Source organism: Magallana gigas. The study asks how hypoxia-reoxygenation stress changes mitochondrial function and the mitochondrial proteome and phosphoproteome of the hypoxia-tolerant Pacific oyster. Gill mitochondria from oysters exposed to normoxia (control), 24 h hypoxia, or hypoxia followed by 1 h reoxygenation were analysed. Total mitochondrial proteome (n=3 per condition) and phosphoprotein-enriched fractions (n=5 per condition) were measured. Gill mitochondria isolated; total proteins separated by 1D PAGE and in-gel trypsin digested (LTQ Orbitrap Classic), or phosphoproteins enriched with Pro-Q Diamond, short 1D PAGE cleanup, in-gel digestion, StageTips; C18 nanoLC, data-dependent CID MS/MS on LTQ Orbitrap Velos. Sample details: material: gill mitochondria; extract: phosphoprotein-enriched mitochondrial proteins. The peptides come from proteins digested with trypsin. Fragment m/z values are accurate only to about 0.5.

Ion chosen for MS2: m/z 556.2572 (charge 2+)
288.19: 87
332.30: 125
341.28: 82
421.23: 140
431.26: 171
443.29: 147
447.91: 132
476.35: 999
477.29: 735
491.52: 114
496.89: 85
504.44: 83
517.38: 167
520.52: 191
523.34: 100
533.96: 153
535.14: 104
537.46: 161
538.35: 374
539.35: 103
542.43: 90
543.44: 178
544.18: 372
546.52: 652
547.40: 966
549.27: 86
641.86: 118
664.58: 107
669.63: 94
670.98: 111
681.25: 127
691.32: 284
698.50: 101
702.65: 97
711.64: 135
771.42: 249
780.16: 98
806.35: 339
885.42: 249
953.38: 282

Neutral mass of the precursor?
With 1.00728 as the proton mass, (m/z − 1.00728) × 2 = 1110.500 Da.

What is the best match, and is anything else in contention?
1) ASFDMEVNAK (confidence 0.99)

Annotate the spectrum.
  288.19 b3-H2O
  332.30 y3
  421.23 b4
  431.26 y4
  547.40 precursor-H2O++
  681.25 b6
  691.32 y6
  806.35 y7
  953.38 y8